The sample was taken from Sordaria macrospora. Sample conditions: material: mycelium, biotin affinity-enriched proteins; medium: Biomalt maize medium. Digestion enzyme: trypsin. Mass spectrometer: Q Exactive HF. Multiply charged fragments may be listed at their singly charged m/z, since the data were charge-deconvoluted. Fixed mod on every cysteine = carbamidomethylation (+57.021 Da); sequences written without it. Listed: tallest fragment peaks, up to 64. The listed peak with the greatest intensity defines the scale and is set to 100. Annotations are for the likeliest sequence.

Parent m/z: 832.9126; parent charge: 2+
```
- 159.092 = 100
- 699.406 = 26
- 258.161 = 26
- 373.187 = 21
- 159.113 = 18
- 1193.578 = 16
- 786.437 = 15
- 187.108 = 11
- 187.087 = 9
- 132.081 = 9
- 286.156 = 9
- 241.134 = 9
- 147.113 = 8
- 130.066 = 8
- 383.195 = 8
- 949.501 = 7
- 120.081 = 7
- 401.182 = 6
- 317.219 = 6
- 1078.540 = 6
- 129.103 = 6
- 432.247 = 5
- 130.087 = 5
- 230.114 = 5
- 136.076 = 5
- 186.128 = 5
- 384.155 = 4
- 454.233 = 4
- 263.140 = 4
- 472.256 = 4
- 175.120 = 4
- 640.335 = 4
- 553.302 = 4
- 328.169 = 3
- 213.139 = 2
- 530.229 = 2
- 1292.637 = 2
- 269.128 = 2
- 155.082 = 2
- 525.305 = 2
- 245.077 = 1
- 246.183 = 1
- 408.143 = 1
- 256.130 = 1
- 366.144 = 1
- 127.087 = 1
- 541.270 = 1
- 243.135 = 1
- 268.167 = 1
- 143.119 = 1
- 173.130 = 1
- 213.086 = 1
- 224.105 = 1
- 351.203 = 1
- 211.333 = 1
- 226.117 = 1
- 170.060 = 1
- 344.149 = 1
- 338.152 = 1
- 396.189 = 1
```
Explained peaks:
m/z 147.113: y1+
m/z 246.183: y2+
m/z 317.219: y3+
m/z 432.247: y4+
m/z 699.406: y7+
m/z 786.437: y8+
m/z 949.501: y9+
m/z 1078.540: y10+
m/z 1193.578: y11+
m/z 1292.637: y12+
m/z 187.108: b2+
m/z 373.187: b3+
m/z 472.256: b4+
m/z 129.103: y1-H2O+
m/z 130.087: y1-NH3+
m/z 159.113: a2+
m/z 127.087: internal PG-CO
m/z 155.082: internal PG
m/z 245.077: internal DE
m/z 258.161: internal VW-CO
m/z 268.167: internal PGL
m/z 286.156: internal VW
m/z 383.195: internal PGLD
m/z 401.182: internal WVD
m/z 408.143: internal DEY
m/z 454.233: internal PGLDA
m/z 530.229: internal WVDE
m/z 553.302: internal PGLDAV
m/z 136.076: immonium Y
m/z 159.092: immonium W
Peptide call: SVWVDEYSPGLDAVK (0.99)
Modified residues: none
Chemical formula: C76H113N17O25
Error: +0.8 ppm
Matched intensity: 78%
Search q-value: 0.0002
Order not shown by the fragments: S1-V2, P9-L11